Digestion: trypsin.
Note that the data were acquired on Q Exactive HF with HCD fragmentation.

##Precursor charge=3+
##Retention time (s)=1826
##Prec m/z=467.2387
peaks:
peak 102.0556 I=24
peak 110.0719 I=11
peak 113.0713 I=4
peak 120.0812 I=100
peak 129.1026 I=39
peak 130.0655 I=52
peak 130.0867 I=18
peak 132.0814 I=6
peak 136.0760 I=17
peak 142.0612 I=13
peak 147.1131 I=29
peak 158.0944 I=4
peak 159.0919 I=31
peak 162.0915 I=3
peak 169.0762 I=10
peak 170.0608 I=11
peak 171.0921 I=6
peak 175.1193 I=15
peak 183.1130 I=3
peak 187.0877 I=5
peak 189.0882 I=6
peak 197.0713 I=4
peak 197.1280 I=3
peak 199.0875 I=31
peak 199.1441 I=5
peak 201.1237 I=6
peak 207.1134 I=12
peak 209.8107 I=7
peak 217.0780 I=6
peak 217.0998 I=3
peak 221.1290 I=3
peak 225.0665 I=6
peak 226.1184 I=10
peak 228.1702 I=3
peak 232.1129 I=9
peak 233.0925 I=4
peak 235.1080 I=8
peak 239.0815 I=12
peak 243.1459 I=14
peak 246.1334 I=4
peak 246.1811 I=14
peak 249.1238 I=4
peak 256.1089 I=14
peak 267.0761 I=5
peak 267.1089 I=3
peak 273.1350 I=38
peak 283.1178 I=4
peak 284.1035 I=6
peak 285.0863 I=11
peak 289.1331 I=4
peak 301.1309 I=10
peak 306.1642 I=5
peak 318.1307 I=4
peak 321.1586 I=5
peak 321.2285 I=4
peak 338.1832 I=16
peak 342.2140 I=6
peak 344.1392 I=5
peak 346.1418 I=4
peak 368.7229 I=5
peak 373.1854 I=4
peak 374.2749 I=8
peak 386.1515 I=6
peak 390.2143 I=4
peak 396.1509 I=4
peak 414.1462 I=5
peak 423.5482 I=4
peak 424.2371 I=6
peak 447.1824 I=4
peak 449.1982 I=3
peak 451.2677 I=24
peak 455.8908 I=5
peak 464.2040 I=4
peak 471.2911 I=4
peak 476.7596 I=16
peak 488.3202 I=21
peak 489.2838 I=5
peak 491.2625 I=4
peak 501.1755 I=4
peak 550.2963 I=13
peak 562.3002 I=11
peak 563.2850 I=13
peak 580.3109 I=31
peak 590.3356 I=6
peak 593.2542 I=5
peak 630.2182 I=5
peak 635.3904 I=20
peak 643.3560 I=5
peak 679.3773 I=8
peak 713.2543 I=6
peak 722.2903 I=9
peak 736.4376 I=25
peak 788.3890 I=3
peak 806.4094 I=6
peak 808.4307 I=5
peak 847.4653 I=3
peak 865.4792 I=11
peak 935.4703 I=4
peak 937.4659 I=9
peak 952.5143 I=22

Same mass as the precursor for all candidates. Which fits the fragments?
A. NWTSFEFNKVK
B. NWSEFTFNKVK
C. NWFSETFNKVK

The answer is C. Matched b and y fragment ions: 7 for A, 9 for B and 12 for C.

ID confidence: 99%
Marked peaks: 102.0556: imm. E | 120.0812: imm. F | 129.1026: y1-H2O | 130.0867: y1-NH3 | 147.1131: y1 | 159.0919: imm. W | 228.1702: y2-H2O | 246.1811: y2 | 273.1350: a2 | 283.1178: b2-H2O | 284.1035: b2-NH3 | 301.1309: b2 | 318.1307: int(SET) | 342.2140: int(NKV) | 368.7229: y6²⁺ | 374.2749: y3 | 390.2143: int(FNK) | 424.2371: y7-H2O²⁺ | 471.2911: y4-NH3 | 476.7596: y8²⁺ | 488.3202: y4 | 489.2838: int(FNKV) | 491.2625: int(TFNK) | 550.2963: y9²⁺ | 635.3904: y5 | 736.4376: y6 | 847.4653: y7-H2O | 865.4792: y7 | 952.5143: y8